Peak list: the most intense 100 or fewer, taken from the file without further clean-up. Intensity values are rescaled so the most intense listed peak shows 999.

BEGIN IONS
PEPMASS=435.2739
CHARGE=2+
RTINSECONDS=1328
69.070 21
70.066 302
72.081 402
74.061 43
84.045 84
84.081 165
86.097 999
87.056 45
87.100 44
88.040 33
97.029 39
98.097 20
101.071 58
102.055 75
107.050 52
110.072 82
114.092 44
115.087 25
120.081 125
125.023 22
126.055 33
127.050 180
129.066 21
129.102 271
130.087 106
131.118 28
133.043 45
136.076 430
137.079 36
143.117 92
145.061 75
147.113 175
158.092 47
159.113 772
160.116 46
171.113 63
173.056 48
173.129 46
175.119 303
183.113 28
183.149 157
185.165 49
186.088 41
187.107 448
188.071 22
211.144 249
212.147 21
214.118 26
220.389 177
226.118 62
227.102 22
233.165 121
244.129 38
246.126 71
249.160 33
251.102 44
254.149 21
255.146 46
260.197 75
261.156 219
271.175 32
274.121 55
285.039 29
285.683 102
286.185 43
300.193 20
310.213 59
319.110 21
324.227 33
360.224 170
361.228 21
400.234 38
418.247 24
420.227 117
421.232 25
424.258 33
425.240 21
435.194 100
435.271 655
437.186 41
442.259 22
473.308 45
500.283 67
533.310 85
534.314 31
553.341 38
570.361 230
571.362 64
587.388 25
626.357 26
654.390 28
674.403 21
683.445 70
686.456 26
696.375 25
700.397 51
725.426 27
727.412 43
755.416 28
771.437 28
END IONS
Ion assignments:
  147.11 y1 +K
  261.16 y2 +N
  360.22 y3 +V
  473.31 y4 +I
  570.36 y5 +P
  285.68 y5^2
  683.45 y6 +L
  187.11 b2 +SV
  300.19 b3 +L
  129.10 y1-18
  130.09 y1-17
  244.13 y2-17
  159.11 a2
  183.15 internal-LP-28
  211.14 internal-LP
  214.12 internal-VN
  310.21 internal-VLP
  324.23 internal-LPI
  424.26 internal-PIVN
  70.07 imm P
  72.08 imm V
  84.08 imm K-17
  86.10 imm L/I
  87.06 imm N
  87.10 imm L/I+i
  160.12 a2+i
  212.15 internal-LP+i
  286.19 y5^2+i
  361.23 y3+i
  571.36 y5+i
Candidate sequences:
1) SVLPIVNK - 0.90
Molecular formula: C40H72N10O11
Theoretical neutral mass: 868.5382 Da
Precursor error: -5.7 ppm
Backbone bonds with an ion: 6 of 7
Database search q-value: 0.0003
Protein: Inosine-5'-monophosphate dehydrogenase (PF3D7_0920800, Q8I2U5)
Protein positions: 190-197
Taxon: Plasmodium falciparum
Measured neutral mass: 868.533 Da
Stretches of unproven order: S1-V2

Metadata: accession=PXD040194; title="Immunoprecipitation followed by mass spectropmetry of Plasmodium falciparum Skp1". Sample organism: Plasmodium falciparum 3D7. Digestion of the proteins employed trypsin. Instrument: Q Exactive HF (fragmentation by HCD).